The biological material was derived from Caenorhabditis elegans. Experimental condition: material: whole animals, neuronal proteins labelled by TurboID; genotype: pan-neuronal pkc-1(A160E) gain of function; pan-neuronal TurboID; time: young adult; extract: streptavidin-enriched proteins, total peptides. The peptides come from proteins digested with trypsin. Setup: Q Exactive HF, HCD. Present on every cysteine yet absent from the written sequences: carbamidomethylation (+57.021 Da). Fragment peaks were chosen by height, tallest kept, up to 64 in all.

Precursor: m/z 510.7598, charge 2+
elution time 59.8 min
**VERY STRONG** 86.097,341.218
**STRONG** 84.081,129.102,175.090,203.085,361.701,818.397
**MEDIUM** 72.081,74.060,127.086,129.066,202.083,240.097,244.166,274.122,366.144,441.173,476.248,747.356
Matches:
1. [Gln->pyro-Glu]-QQSGGAPAPPK, 90%
Formula: C44H69N13O15
Precursor error: +1.4 ppm
Matched intensity: 44%
Cleavages seen: 4 of 10
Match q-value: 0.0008
Species: Caenorhabditis elegans
Precursor neutral mass: 1019.505 Da
Order taken from the database: Q1-Q2, S3-G5, A6-A8, P10-K11
Peak assignments: y2 +PK = 244.166, y3 +P = 341.218, b2 +[Gln->pyro-Glu]-QQ = 240.097, b5 +SGG = 441.173, y1-H2O = 129.102, b4-H2O = 366.144, int SGG = 202.083, imm(K-NH3) = 84.081